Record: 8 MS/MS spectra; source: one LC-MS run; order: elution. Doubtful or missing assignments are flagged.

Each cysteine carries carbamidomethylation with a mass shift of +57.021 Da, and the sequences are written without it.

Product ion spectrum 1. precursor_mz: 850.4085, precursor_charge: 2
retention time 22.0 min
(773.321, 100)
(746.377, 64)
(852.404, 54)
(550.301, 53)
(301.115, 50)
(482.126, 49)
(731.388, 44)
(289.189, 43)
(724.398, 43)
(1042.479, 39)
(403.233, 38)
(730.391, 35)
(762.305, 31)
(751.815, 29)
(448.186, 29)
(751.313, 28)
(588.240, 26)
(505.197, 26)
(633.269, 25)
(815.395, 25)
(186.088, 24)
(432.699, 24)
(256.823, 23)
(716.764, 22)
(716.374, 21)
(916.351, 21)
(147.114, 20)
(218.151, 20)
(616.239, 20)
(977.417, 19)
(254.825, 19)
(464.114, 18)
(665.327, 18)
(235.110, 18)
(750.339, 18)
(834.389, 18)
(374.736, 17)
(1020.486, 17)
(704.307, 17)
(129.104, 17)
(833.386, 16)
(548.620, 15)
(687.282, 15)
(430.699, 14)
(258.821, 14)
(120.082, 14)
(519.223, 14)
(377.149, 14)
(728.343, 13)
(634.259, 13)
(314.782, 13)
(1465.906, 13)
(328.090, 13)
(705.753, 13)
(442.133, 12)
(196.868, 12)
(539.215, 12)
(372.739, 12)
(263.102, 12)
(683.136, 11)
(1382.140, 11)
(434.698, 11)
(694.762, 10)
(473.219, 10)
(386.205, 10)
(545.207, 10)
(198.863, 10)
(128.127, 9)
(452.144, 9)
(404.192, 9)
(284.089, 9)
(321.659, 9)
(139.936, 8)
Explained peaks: -
Suggested sequence: unassigned

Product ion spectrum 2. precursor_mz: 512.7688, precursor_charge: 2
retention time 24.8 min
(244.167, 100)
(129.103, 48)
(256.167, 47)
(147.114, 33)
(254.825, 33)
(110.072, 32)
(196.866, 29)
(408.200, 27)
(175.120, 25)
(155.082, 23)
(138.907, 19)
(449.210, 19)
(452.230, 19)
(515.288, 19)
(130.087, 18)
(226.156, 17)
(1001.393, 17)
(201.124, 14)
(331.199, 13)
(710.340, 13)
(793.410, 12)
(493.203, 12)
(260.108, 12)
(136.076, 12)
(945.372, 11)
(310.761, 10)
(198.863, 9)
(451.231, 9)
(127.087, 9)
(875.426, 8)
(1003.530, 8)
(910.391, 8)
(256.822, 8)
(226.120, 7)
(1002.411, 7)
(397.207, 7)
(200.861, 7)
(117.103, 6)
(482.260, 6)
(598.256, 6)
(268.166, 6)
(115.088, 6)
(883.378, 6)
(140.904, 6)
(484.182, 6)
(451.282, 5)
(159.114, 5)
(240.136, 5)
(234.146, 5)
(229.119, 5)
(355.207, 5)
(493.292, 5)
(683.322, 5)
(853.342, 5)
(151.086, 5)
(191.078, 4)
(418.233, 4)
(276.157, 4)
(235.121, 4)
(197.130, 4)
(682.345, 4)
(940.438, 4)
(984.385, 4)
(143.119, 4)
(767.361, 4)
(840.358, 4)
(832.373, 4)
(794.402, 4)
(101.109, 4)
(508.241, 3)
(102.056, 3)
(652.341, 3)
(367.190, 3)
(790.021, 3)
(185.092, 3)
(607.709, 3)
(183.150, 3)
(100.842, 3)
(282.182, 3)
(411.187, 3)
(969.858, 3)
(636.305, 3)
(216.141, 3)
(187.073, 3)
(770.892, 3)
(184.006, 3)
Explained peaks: 147.114: y1; 234.146: y2; 331.199: y3; 418.233: y4; 515.288: y5; 652.341: y6; 260.108: b2; 129.103: y1-H2O; 130.087: y1-NH3; 101.109: Imm-K; 110.072: Imm-H
Suggested sequence: VCLHPSPSK
Estimated probability: 95%
Modifications: only the fixed ones; Monoisotopic mass: 1023.5172 Da; Precursor mass error: +5.7 ppm; Species: Candida albicans

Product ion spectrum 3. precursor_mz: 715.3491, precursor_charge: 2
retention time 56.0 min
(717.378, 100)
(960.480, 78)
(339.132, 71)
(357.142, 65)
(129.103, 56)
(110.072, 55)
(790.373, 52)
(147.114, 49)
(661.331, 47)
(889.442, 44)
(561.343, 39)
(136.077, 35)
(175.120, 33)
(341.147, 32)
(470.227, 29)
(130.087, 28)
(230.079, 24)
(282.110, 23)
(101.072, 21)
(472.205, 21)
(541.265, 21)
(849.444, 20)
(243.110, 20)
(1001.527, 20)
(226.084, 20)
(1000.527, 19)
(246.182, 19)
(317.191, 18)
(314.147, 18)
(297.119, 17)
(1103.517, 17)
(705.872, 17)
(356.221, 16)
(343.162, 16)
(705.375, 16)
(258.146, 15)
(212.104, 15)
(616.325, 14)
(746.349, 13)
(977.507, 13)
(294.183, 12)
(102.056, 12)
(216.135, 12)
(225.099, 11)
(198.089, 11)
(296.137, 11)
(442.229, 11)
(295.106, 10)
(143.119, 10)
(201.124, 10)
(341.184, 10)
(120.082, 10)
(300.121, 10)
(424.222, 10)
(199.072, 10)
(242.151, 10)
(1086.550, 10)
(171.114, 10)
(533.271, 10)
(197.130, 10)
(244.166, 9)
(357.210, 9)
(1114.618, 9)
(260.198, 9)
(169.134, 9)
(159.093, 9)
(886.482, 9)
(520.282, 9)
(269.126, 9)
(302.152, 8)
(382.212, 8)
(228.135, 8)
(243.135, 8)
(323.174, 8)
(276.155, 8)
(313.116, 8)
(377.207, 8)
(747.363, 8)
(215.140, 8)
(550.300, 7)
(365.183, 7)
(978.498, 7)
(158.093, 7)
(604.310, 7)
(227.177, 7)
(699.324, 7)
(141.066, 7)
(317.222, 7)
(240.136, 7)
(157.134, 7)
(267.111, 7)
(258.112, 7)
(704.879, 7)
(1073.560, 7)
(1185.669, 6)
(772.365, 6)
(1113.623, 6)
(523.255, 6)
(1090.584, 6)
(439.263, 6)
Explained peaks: -
Suggested sequence: none found

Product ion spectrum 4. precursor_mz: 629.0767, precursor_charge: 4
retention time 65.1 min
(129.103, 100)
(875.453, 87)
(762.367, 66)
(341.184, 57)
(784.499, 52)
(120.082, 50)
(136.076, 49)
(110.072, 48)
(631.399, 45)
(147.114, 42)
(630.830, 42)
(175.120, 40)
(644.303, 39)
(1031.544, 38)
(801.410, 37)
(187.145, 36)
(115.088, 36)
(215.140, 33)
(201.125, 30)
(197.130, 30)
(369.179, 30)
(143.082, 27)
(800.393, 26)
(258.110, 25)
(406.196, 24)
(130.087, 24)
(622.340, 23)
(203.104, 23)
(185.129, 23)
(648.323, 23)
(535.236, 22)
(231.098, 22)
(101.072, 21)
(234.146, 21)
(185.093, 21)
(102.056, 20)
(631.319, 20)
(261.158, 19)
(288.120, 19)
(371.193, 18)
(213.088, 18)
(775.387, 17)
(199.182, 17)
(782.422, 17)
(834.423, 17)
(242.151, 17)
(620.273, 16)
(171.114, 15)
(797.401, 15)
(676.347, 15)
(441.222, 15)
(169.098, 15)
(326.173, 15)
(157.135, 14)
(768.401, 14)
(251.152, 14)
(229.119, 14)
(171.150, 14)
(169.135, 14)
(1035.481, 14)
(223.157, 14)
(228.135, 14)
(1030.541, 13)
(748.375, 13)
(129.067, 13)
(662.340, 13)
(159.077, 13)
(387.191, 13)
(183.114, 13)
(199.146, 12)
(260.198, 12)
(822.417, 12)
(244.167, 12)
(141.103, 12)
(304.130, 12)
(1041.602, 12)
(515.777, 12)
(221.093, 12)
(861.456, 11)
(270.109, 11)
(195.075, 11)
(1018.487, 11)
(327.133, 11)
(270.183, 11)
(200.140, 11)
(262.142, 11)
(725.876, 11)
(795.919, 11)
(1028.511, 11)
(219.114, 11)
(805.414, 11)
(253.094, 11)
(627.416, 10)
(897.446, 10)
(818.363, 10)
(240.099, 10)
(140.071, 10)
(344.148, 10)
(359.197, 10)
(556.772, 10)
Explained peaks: -
Suggested sequence: none found

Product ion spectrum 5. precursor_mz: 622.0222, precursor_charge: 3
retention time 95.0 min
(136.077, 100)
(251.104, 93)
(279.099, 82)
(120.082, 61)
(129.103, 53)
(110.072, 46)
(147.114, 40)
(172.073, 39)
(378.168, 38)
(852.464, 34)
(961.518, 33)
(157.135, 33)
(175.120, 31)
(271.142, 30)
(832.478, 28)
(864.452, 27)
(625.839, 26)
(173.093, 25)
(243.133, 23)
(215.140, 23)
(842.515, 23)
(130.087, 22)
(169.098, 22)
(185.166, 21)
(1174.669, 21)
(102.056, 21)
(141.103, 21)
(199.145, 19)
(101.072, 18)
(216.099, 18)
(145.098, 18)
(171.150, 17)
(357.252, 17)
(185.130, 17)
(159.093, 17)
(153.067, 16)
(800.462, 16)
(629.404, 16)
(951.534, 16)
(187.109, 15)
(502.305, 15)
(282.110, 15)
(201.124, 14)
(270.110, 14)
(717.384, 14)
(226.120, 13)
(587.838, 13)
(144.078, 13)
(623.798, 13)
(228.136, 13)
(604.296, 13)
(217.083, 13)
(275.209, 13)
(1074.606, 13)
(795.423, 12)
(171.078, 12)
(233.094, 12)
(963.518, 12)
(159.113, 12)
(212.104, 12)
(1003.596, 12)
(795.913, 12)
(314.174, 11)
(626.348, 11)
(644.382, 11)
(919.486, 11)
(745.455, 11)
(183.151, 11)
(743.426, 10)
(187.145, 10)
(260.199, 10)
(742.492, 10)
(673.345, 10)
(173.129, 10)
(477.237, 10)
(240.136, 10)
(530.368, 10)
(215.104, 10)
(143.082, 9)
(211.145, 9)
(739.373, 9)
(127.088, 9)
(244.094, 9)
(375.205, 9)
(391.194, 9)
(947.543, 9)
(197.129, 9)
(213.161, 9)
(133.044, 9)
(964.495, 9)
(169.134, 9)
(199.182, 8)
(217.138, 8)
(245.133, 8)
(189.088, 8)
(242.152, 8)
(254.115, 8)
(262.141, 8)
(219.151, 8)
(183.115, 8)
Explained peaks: -
Suggested sequence: no confident match

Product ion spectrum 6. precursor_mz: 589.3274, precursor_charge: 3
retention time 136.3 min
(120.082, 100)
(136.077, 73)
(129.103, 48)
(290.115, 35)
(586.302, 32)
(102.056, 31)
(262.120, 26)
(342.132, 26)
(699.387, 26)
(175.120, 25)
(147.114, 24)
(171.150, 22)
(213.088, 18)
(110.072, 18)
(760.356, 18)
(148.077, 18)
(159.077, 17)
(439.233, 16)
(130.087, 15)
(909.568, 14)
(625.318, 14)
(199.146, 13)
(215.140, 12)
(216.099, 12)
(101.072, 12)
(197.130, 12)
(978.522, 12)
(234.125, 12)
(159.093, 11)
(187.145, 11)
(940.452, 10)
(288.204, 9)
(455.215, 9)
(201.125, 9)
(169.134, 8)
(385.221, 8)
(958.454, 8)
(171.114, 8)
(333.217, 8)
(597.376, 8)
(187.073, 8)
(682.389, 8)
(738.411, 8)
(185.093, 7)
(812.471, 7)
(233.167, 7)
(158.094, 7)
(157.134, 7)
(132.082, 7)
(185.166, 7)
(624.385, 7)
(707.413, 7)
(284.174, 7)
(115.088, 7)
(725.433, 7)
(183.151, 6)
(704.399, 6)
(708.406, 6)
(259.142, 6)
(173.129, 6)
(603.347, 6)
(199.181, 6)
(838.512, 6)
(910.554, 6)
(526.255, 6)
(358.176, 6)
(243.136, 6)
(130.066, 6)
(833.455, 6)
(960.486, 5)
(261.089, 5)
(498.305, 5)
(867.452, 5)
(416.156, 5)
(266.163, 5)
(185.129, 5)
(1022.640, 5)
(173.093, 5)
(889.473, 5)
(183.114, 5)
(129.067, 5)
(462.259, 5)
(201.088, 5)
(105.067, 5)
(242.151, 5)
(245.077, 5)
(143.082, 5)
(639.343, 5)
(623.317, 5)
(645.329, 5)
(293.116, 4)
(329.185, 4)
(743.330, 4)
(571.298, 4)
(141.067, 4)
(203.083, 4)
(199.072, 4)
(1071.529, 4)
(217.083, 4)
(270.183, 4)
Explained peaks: -
Suggested sequence: none found

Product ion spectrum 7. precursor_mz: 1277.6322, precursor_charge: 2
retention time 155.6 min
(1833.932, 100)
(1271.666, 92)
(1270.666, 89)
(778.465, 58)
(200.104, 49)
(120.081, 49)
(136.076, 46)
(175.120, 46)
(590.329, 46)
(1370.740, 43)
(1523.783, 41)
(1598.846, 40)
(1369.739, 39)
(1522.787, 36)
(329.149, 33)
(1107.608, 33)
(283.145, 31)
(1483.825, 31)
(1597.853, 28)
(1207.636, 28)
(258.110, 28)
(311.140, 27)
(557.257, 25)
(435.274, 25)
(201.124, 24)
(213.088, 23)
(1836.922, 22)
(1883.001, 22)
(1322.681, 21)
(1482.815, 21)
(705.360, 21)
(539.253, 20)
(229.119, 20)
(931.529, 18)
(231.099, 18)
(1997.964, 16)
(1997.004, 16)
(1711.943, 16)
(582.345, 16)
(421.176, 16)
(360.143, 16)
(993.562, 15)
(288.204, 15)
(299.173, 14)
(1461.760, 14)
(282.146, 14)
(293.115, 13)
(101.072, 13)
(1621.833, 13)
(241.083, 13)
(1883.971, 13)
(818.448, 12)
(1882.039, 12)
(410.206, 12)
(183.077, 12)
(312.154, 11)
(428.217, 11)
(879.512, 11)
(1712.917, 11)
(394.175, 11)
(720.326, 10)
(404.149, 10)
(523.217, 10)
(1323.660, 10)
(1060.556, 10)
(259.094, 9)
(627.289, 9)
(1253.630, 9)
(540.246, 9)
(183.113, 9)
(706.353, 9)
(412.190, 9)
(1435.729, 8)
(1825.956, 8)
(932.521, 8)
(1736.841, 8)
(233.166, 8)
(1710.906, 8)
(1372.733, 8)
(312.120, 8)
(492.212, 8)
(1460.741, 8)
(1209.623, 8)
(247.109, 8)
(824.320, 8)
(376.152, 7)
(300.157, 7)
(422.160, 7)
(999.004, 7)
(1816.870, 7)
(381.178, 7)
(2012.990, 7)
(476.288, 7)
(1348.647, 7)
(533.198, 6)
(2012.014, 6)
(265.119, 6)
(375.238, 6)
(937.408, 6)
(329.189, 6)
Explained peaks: -
Suggested sequence: unassigned

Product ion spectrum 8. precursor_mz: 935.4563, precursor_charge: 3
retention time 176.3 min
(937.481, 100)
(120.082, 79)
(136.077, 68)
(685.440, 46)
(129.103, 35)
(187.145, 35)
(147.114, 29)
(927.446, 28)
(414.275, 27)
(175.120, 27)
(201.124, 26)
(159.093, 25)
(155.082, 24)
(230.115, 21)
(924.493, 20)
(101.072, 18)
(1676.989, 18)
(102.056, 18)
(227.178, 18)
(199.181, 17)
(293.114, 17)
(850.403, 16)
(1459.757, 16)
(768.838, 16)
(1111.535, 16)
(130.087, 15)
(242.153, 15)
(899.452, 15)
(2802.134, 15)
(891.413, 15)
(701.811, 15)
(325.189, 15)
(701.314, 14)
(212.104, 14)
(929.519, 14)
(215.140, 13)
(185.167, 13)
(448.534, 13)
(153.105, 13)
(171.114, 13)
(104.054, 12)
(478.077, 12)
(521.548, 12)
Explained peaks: -
Suggested sequence: unknown

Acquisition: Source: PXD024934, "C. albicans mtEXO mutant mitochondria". The sample was obtained from Candida albicans. The study examines how loss of the main mitochondrial RNA-degrading complex (mtEXO) changes the mitochondrial proteome of Candida albicans. Proteins from mitochondria isolated from mutant and control strains were compared by LC-MS/MS. Recorded for this sample: material: isolated mitochondria; extract: FASP trypsin digest. Proteins were subjected to digestion with trypsin. These are HCD spectra acquired on LTQ Orbitrap Elite.